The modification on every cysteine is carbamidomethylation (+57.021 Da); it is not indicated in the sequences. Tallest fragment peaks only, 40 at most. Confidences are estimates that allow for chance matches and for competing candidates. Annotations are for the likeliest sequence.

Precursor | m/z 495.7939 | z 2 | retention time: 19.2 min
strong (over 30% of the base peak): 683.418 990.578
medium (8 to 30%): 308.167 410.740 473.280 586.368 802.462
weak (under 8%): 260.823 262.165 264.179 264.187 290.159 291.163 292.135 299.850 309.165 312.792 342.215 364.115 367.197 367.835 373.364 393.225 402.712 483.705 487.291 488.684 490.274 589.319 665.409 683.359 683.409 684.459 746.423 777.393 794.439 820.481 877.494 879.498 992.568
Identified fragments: 473.280 y5, 586.368 y6, 683.418 y7, 342.215 y7(2+), 820.481 y8, 410.740 y8(2+), 877.494 y9, 308.167 b3, 290.159 b3-18, 487.291 precursor-17(2+), 990.578 precursor
Candidate peptides:
1) IGHPIAVAGR (confidence 0.99)
Molecular formula: C44H75N15O11 | Mass error: -3.8 ppm | Explained intensity: 70% | Source protein: Uncharacterized protein (CCNA_03063, A0A0H3CAN2) | Position in protein: 101-110 | Protein's organism: Caulobacter vibrioides | Neutral mass: 989.573 Da | Termini: one end was not made by the enzyme

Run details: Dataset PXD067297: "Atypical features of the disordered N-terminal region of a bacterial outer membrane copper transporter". This sample is of Caulobacter vibrioides NA1000 origin. Sample conditions: strain: NA1000; medium: PYE. The peptides come from proteins digested with trypsin. Instrument of acquisition: timsTOF Pro.